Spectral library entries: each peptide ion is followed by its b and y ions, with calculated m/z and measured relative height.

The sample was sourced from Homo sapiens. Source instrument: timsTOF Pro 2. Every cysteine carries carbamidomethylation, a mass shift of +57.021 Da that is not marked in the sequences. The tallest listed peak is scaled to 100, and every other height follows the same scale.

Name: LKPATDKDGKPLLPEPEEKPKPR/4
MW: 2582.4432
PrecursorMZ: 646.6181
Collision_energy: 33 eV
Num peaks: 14
463.751 39 b9²⁺
490.780 100 y8²⁺
497.319 57 y4
603.828 37 y10²⁺
660.370 41 y11²⁺
716.912 44 y12²⁺
765.438 43 y13²⁺
857.996 14 y15²⁺
869.473 28 b8
926.494 21 b9
980.552 31 y8
1054.589 26 b10
1087.594 28 y19²⁺
1206.648 40 y10

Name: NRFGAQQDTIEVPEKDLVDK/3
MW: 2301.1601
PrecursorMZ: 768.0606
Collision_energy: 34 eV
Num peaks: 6
262.140 67 y2
474.292 100 y4
521.793 70 y9²⁺
680.336 76 b12²⁺
943.509 37 y8
1171.620 75 y10

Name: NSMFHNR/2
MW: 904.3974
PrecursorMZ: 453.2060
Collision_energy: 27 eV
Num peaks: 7
289.162 32 y2
333.123 51 b3
426.221 100 y3
573.289 67 y4
617.250 60 b5
704.330 39 y5
791.362 36 y6

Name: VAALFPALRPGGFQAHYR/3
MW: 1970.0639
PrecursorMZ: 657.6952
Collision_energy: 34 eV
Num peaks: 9
242.150 61 b3
674.337 16 y5
686.865 64 y12²⁺
735.392 100 y13²⁺
808.926 56 y14²⁺
865.468 37 y15²⁺
900.986 52 y16²⁺
936.505 78 y17²⁺
1032.501 45 y9

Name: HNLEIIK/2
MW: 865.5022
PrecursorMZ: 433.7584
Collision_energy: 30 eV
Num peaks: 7
252.109 42 b2
365.193 31 b3
494.236 100 b4
607.320 56 b5
615.408 62 y5
720.404 28 b6
729.451 58 y6

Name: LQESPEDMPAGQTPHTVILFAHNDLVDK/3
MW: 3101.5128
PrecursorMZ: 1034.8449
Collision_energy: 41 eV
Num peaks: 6
458.225 72 b4
930.387 77 b8
966.462 91 b18²⁺
1058.526 71 y9
1096.538 92 b20²⁺
1323.155 100 y24²⁺

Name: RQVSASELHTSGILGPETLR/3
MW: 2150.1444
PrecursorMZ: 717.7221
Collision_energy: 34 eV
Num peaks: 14
504.765 69 b9²⁺
555.289 13 b10²⁺
615.346 73 y5
627.315 77 b12²⁺
672.367 100 y6
740.399 73 b14²⁺
758.379 33 b7
768.910 77 b15²⁺
785.452 62 y7
871.463 52 b8
932.482 39 b18²⁺
998.029 97 y19²⁺
1042.589 48 y10
1143.637 93 y11

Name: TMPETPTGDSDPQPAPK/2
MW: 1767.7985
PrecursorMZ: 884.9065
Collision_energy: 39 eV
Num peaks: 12
233.095 85 b2
412.255 100 y4
560.238 27 b5
637.367 52 y6
758.339 53 b7
1011.474 41 y10
1112.522 30 y11
1132.446 28 b11
1209.575 61 y12
1310.622 52 y13
1357.558 68 b13
1536.718 47 y15

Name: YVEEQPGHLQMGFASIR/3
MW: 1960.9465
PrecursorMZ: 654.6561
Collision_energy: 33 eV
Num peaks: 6
521.224 48 b4
650.362 62 y6
657.343 100 y12²⁺
850.415 99 y15²⁺
899.949 52 y16²⁺
909.461 56 y8

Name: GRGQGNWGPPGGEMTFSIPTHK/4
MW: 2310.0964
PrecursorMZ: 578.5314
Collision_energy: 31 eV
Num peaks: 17
399.210 55 b4
482.272 74 y4
570.274 64 b6
595.356 88 y5
682.388 100 y6
691.307 26 b14²⁺
701.345 63 y13²⁺
749.872 96 y14²⁺
756.354 26 b7
778.382 87 y15²⁺
813.375 59 b8
815.365 80 b16²⁺
829.457 87 y7
910.428 60 b9
930.504 72 y8
1061.545 83 y9
1401.683 42 y13

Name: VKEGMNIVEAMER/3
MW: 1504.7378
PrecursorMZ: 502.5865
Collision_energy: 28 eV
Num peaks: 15
304.162 20 y2
357.213 22 b3
367.679 6 y6²⁺
414.235 26 b4
435.202 31 y3
506.239 52 y4
545.275 32 b5
635.282 100 y5
659.318 35 b6
703.842 53 y12²⁺
734.350 61 y6
772.402 52 b7
847.434 17 y7
871.471 22 b8
1000.513 12 b9

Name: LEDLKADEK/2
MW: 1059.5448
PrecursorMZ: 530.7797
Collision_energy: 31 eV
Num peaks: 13
276.155 72 y2
358.161 91 b3
391.182 60 y3
462.219 100 y4
471.245 33 b4
590.314 89 y5
599.340 45 b5
670.377 57 b6
703.398 32 y6
785.404 75 b7
818.425 27 y7
914.447 42 b8
947.468 45 y8

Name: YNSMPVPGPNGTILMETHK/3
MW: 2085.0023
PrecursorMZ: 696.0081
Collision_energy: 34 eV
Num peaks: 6
365.146 100 b3
697.858 82 y13²⁺
747.393 98 y14²⁺
795.919 98 y15²⁺
943.434 75 b9
1029.540 88 y9